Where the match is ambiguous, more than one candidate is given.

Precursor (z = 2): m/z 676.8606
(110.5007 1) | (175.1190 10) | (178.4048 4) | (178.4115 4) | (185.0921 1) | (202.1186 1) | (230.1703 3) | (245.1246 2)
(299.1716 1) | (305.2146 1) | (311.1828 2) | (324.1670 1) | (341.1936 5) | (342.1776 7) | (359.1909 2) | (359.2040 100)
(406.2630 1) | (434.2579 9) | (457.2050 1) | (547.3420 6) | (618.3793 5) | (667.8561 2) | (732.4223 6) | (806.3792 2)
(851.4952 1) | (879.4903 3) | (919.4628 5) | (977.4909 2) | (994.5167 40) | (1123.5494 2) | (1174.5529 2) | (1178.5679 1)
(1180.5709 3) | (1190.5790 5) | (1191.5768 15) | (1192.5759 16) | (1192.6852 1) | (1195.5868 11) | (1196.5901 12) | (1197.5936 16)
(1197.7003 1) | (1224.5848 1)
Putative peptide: (+304.21)-ELANFDPSR (0.99)
PTMs: a TMTpro tag on the N-terminus | Theoretical neutral mass: 1351.7057 Da | Error: +0.7 ppm | Matched intensity: 67% | Cleavages seen: 7 of 8 | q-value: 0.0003 | Protein: Lipolysis-stimulated lipoprotein receptor (LSR, Q86X29) | Position in protein: 411-419 | Organism: Homo sapiens | Order not fixed by the main ion series: P7-S8
Annotated peaks: y1 at 175.12; y3 at 359.20; y7 at 806.38; y8 at 919.46; b1 at 434.26; b2 at 547.34; b3 at 618.38; b4 at 732.42; b5 at 879.49; b6 at 994.52; y2-NH3 at 245.12; y3-H2O at 341.19; y3-NH3 at 342.18; y4-NH3 at 457.21; b6-NH3 at 977.49; a1 at 406.26; a5 at 851.50; precursor-H2O++ at 667.86; internal PS at 185.09; internal LAN at 299.17; intact tag at 305.21

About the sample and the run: Species: Homo sapiens. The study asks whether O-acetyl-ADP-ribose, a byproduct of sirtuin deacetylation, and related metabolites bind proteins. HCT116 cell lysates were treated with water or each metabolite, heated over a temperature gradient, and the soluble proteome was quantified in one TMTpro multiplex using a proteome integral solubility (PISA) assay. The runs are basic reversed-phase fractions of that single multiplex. Sample details: strain: HCT116; material: cell lysate; extract: soluble fraction after 48-58 °C heat gradient; multiplexed treatments: water control, O-acetyl-ADP-ribose, ADP-ribose, nicotinamide, NAD, AMP (1 mM each). Proteins were proteolysed with trypsin. Which instrument and fragmentation? Orbitrap Fusion Lumos and HCD.